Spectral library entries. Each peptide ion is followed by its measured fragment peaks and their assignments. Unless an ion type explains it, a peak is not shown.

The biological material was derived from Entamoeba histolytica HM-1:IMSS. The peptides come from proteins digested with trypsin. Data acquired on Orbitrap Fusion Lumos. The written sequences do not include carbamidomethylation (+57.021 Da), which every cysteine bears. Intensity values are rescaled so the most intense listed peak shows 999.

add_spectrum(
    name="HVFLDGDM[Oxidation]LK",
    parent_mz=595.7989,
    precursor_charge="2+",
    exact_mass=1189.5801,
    m_z=np.array([129.102, 130.086, 147.113, 209.140, 237.135, 260.197, 261.158, 320.091, 343.234, 366.192, 384.203, 407.232, 435.118, 497.288, 515.283, 563.798, 579.280, 612.313, 630.309, 694.307, 743.393, 784.361, 807.391, 867.397, 890.461, 931.393, 936.450, 954.459, 989.530, 1053.528]),
    height=np.array([148, 76, 127, 999, 604, 49, 24, 23, 65, 107, 65, 68, 22, 28, 86, 109, 109, 43, 77, 67, 79, 90, 76, 22, 513, 34, 26, 337, 148, 96]),
    annotation=["y1-H2O+", "y1-NH3+", "y1+", "a2+", "b2+", "y2+", "internal FL", "internal GDM[Oxidation]", "y3-CH4SO+", "b3-H2O+", "b3+", "y3+", "internal DGDM[Oxidation]", "b4+", "y5-CH4SO+", "precursor-CH4SO++", "y5+", "b5+", "y6-CH4SO+", "y6+", "y7-CH4SO+", "b7+", "y7+", "b8-CH4SO+", "y8-CH4SO+", "b8+", "y8-H2O+", "y8+", "y9-CH4SO+", "y9+"]
)
Probability: 0.99

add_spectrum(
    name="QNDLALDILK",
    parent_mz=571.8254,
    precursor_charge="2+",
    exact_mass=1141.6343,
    m_z=np.array([129.102, 130.086, 147.113, 157.133, 185.128, 199.181, 201.123, 225.098, 226.082, 227.175, 229.118, 242.186, 243.109, 260.197, 300.155, 340.125, 341.109, 342.202, 358.136, 373.281, 413.240, 453.210, 454.192, 488.308, 524.246, 525.230, 562.819, 601.392, 637.331, 672.428, 752.356, 785.513, 865.439, 900.539, 978.527, 1014.582]),
    height=np.array([440, 313, 617, 61, 57, 68, 210, 120, 373, 44, 154, 61, 82, 501, 298, 125, 490, 151, 87, 252, 284, 82, 210, 274, 99, 129, 490, 486, 62, 999, 550, 243, 207, 260, 68, 128]),
    annotation=["y1-H2O+", "y1-NH3+", "y1+", "internal LA-CO", "internal LA", "internal IL-CO", "internal DL-CO", "b2-H2O+", "b2-NH3+", "internal IL", "internal DL", "y2-H2O+", "b2+", "y2+", "internal DLA", "b3-H2O+", "b3-NH3+", "internal LDI", "b3+", "y3+", "internal DLAL", "b4-H2O+", "b4-NH3+", "y4+", "b5-H2O+", "b5-NH3+", "precursor-H2O++", "y5+", "b6-H2O+", "y6+", "b7-H2O+", "y7+", "b8-H2O+", "y8+", "b9-H2O+", "y9+"]
)
Probability: 0.99